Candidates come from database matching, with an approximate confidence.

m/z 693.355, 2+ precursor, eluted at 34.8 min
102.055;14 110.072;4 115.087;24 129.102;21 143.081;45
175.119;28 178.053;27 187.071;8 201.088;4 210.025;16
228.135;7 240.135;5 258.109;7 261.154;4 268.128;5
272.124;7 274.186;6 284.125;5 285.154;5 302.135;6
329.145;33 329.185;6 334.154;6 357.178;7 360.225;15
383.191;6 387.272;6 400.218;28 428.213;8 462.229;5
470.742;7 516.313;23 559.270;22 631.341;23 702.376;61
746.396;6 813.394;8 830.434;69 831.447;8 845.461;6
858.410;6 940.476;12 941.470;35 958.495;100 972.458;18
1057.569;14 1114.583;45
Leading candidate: AAEGVQQADELVR (prob. 99%)
PTMs: none | Elemental formula: C57H96N18O22 | Explained intensity: 75% | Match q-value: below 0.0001 | Protein: Uncharacterized protein (RAM_00890, A0A9R0NQB4) | Position in protein: 295-307 | Measured neutral mass: 1384.695 Da | Residues the ladder does not order: none
Peak labels: 175.119 y_1+, 274.186 y_2+, 387.272 y_3+, 516.313 y_4+, 631.341 y_5+, 702.376 y_6+, 830.434 y_7+, 958.495 y_8+, 1057.569 y_9+, 1114.583 y_10+, 143.081 b_2+, 272.124 b_3+, 329.145 b_4+, 428.213 b_5+, 940.476 y_8-H2O+, 941.470 y_8-NH3+, 470.742 y_8-H2O++, 115.087 a_2+, 400.218 a_5+, 187.071 internal EG, 201.088 internal AE, 228.135 internal VQ, 258.109 internal AEG, 285.154 internal GVQ, 357.178 internal AEGV, 102.055 immonium E

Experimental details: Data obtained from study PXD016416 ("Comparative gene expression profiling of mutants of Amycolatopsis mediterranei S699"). The sample was prepared from Amycolatopsis mediterranei S699. Conditions of this sample: material: cells. Proteins were subjected to digestion with trypsin. Source instrument: Q Exactive.